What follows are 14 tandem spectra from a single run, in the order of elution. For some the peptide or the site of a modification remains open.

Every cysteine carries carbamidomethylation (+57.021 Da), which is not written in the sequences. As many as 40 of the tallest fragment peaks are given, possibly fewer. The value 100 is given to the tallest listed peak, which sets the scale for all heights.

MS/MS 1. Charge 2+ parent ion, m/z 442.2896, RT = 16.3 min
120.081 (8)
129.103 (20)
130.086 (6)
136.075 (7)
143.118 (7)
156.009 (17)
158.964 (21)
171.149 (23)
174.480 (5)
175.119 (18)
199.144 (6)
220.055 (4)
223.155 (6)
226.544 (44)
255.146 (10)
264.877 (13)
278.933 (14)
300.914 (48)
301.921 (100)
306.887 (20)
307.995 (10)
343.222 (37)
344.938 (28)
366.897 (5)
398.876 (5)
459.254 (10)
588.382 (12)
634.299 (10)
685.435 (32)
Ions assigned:
y(1) +R	175.119
y(5)	588.382
y(6) +P	685.435
y(6)^2+	343.222
b(2) +VV	199.144
a(2)	171.149
Interpretation: VVPSVVKR
Assignment confidence: 55%

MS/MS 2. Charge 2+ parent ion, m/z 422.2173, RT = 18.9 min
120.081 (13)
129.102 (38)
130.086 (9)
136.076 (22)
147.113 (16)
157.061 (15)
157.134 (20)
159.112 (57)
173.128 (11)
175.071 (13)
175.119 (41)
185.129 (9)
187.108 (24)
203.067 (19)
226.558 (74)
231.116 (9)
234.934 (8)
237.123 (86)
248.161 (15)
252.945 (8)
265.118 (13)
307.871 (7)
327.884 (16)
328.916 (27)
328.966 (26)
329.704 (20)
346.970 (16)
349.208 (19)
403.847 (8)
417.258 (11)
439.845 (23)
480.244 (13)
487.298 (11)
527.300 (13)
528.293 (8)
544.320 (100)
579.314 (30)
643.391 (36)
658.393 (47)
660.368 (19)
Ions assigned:
y(1) +K	147.113
y(2) +T	248.161
y(3) +T	349.208
y(4) +M	480.244
y(5) +V	579.314
b(2) +TY	265.118
y(1)-H2O	129.102
y(1)-NH3	130.086
a(2)	237.123
imm Y	136.076
Interpretation: TYVMTTK
Assignment confidence: 90%
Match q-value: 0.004 | Order taken from the database: T1-Y2

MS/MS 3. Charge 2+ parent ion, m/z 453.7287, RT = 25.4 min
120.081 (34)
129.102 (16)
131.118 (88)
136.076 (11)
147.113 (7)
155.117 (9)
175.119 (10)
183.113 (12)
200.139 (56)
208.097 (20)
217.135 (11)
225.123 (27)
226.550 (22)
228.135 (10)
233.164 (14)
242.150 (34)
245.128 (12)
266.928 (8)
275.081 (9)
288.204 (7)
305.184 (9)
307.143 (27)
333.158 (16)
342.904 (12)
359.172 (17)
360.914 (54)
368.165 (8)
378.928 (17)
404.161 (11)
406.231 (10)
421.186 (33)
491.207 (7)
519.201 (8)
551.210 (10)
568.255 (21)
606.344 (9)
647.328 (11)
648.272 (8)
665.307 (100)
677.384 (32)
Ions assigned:
y(1) +K	147.113
y(2) +C	307.143
y(3) +N	421.186
y(4) +F	568.255
y(5) +P	665.307
y(5)^2+	333.158
b(2) +LQ	242.150
y(1)-H2O	129.102
y(3)-NH3	404.161
b(2)-NH3	225.123
internal PFN	359.172
internal PFNC	519.201
imm F	120.081
Interpretation: LQPFNCK
Assignment confidence: 90%
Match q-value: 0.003 | Order taken from the database: L1-Q2

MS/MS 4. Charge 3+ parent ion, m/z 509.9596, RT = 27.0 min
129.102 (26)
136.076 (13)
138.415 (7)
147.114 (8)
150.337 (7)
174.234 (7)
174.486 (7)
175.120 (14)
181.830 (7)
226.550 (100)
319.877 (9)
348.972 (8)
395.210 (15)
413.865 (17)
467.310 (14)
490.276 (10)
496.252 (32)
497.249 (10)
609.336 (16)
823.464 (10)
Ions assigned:
y(1) +R	175.120
y(3) +GY	395.210
y(4) +T	496.252
y(5) +I	609.336
y(7) +TI	823.464
b(4)-NH3	490.276
imm Y	136.076
Interpretation: QKIHPTTIITGYR
Assignment confidence: 90%
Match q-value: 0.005 | Order taken from the database: Q1-T6, T7-I8, G11-Y12

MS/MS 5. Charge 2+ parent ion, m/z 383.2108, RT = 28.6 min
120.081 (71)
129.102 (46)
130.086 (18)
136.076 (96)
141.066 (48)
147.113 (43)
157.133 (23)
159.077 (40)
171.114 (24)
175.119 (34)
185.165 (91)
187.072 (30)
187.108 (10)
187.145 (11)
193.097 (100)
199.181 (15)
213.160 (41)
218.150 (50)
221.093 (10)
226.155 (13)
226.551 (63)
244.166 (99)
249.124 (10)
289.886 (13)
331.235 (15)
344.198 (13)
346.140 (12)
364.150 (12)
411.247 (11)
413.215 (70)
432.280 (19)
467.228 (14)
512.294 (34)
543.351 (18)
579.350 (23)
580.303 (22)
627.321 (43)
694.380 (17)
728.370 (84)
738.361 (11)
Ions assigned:
y(1) +K	147.113
y(2) +A	218.150
y(3) +I	331.235
y(4) +T	432.280
y(5) +F	579.350
y(6) +D	694.380
b(2) +AD	187.072
y(1)-H2O	129.102
y(1)-NH3	130.086
a(2)	159.077
internal DFT-H2O	346.140
internal DFT	364.150
imm F	120.081
Interpretation: ADFTIAK
Assignment confidence: 95%
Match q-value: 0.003 | Order taken from the database: none

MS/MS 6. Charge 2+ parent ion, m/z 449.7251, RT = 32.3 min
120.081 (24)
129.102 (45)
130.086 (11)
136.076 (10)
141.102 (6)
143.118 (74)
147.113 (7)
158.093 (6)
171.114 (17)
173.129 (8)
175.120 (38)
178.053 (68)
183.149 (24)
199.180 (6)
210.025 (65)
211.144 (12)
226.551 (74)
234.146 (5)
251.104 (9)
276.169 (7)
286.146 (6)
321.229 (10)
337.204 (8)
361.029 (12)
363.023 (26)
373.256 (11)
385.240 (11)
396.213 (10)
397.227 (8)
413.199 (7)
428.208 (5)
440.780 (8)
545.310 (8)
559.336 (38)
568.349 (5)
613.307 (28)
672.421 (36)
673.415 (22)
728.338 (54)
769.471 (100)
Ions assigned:
y(1) +R	175.120
y(4) +YFQ	613.307
y(5) +D	728.338
b(2) +AV	171.114
y(1)-NH3	158.093
y(2)-NH3	286.146
a(2)	143.118
imm F	120.081
imm Y	136.076
Interpretation: AVDYFQR
Assignment confidence: 50%

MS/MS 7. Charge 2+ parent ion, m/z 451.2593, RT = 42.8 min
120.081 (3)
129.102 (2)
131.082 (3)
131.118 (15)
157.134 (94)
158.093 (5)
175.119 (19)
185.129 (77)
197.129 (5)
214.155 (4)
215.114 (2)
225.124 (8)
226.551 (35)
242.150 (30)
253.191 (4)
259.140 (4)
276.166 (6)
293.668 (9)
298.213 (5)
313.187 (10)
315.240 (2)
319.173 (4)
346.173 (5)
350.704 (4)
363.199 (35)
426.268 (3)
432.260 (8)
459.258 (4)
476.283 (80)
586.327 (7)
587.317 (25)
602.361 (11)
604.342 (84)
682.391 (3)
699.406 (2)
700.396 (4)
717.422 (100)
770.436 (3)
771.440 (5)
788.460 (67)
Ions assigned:
y(1) +R	175.119
y(3) +SG	319.173
y(4) +L	432.260
y(6) +GL	602.361
b(2) +LA	185.129
y(1)-NH3	158.093
y(2)-NH3	215.114
a(2)	157.134
Interpretation: LADGLLSGR
Assignment confidence: 75%

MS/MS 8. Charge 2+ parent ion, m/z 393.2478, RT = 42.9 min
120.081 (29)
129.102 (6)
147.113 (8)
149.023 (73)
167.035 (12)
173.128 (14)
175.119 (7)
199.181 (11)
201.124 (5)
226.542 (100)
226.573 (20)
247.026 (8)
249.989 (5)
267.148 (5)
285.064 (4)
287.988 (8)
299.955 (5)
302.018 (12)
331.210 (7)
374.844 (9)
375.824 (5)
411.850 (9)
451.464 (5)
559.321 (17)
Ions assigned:
y(1) +R	175.119
y(3) +GV	331.210
y(5) +LD	559.321
a(2)	199.181
Interpretation: LLLDGVR
Assignment confidence: 35%
Runners-up: ILLDGVR (5%)
The sequence fits with Ile and with Leu.

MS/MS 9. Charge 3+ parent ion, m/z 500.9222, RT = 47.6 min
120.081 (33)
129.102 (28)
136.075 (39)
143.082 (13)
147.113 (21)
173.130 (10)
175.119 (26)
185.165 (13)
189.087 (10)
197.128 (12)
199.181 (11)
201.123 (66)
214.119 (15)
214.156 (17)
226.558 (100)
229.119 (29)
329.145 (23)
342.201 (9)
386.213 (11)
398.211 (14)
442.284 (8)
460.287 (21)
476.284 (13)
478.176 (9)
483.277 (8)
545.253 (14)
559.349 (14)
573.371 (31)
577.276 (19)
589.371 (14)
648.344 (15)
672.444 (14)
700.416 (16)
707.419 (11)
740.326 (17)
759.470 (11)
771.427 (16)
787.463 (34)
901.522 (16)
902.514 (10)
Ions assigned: none made
Interpretation: unassigned

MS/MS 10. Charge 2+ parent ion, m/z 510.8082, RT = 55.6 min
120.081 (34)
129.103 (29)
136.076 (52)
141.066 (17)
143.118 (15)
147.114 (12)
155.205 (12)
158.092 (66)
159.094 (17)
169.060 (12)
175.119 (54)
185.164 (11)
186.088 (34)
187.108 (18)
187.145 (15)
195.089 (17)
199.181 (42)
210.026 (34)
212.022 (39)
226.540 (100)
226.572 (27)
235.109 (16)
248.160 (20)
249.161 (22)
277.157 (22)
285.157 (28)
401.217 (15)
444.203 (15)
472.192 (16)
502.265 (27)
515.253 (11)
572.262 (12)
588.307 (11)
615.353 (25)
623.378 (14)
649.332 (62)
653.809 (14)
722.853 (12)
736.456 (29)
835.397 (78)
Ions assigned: none made
Interpretation: none found

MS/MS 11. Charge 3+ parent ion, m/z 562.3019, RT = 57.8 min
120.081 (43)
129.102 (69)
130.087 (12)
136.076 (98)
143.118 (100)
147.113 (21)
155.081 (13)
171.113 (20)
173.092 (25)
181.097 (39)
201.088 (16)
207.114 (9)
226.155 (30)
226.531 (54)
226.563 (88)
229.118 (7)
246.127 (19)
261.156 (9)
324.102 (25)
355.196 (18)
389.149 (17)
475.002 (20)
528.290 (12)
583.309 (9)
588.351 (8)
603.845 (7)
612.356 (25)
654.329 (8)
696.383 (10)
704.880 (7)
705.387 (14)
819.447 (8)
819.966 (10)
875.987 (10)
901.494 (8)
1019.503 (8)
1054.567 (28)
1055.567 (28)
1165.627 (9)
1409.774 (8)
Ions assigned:
y(1) +K	147.113
y(2) +N	261.156
y(8)	901.494
y(11)^2+ +PPK	612.356
b(2) +AE	201.088
y(1)-H2O	129.102
y(1)-NH3	130.087
y(11)-NH3^2+	603.845
a(2)	173.092
imm F	120.081
Interpretation: AEFNPPKEAIDVLNK
Assignment confidence: 90%
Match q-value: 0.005 | Order taken from the database: A1-E2, F3-N4, P5-K7, E8-L13

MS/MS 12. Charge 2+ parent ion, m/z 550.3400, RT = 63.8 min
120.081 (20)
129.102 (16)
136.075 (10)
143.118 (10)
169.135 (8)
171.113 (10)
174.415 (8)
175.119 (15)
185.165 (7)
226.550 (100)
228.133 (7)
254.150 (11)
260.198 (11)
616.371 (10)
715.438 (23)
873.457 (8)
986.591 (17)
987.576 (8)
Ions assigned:
y(2) +LK	260.198
y(5) +NIE	616.371
y(6) +V	715.438
y(9) +GTI	986.591
b(2) +IG	171.113
y(1)-H2O	129.102
b(3)-H2O	254.150
a(2)	143.118
Interpretation: IGTIVNIELK
Assignment confidence: 95%
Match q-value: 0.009 | Order taken from the database: T3-I4, N6-E8, L9-K10

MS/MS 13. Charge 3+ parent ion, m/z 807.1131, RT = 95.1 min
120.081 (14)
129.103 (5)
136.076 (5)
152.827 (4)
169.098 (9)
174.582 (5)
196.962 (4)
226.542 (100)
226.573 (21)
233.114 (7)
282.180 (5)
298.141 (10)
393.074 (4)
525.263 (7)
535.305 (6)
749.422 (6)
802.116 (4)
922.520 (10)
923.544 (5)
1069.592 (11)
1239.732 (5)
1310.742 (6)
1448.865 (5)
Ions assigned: none made
Interpretation: unknown

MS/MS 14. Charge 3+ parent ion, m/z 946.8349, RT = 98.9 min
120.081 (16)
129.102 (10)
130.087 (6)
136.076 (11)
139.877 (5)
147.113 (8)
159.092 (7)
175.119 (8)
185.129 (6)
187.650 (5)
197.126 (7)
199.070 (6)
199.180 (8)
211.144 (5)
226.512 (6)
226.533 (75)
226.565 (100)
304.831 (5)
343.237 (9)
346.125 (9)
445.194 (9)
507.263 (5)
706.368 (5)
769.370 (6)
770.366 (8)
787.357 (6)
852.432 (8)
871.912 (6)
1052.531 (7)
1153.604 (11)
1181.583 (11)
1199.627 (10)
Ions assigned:
y(1) +K	147.113
y(3) +PV	343.237
y(10)	1199.627
b(3) +[Acetyl]-SSE	346.125
b(4) +V	445.194
b(7) +ENV	787.357
y(1)-H2O	129.102
y(1)-NH3	130.087
b(2)-H2O	199.070
imm Y	136.076
Interpretation: [Acetyl]-SSEVENVLVGVIGGSGLYHLDNLTPVK
Assignment confidence: 60%

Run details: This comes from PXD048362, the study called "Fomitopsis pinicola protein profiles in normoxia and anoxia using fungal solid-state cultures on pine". Organism(s): Fomitopsis pinicola. enzyme=trypsin. Acquisition instrument: Orbitrap Exploris 480.